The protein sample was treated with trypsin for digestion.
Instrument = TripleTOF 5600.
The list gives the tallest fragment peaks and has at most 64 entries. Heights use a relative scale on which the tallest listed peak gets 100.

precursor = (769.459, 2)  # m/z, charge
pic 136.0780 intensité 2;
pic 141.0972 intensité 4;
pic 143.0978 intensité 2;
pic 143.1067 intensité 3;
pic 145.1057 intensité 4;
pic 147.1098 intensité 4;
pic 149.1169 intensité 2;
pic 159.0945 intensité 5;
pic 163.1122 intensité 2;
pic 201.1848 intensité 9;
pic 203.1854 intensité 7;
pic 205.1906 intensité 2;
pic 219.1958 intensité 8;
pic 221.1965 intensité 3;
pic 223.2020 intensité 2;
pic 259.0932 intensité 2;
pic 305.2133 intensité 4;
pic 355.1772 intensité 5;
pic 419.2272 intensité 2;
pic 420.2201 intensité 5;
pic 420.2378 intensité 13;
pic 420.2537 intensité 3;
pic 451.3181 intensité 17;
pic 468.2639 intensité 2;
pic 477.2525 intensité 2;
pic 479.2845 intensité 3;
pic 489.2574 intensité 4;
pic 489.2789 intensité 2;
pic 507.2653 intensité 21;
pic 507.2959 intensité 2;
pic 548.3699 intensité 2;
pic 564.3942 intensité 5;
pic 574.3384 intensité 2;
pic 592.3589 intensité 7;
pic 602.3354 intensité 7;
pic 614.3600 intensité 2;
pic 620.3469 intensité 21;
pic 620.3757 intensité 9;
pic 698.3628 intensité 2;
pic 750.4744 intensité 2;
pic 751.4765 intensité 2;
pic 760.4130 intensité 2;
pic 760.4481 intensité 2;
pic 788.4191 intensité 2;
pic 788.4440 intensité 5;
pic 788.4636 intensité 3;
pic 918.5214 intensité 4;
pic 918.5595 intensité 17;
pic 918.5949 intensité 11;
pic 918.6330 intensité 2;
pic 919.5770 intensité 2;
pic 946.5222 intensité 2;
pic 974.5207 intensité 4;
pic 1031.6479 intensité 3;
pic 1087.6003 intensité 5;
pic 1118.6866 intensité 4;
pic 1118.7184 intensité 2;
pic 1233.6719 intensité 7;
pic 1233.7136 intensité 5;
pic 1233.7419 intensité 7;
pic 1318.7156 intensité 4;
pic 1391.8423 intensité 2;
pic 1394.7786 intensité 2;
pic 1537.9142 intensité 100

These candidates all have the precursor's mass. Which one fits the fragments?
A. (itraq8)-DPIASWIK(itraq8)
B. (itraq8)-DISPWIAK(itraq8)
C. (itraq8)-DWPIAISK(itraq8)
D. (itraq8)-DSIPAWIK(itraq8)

Chosen: D ((itraq8)-DSIPAWIK(itraq8)).

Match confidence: very high
Peaks accounted for: p = 1537.9142, b3 = 620.3469, b2 = 507.2653, y5 = 918.5595, y1 = 451.3181, b1 = 420.2378, b3-H2O = 602.3354, a3 = 592.3589, immonium W = 159.0945, b5 = 788.4440, b7 = 1087.6003, y2 = 564.3942, b6 = 974.5207, b2-H2O = 489.2574, y7 = 1118.6866, a2 = 479.2845, y6 = 1031.6479, a6 = 946.5222, p-H2O(2+) = 760.4481, y3 = 750.4744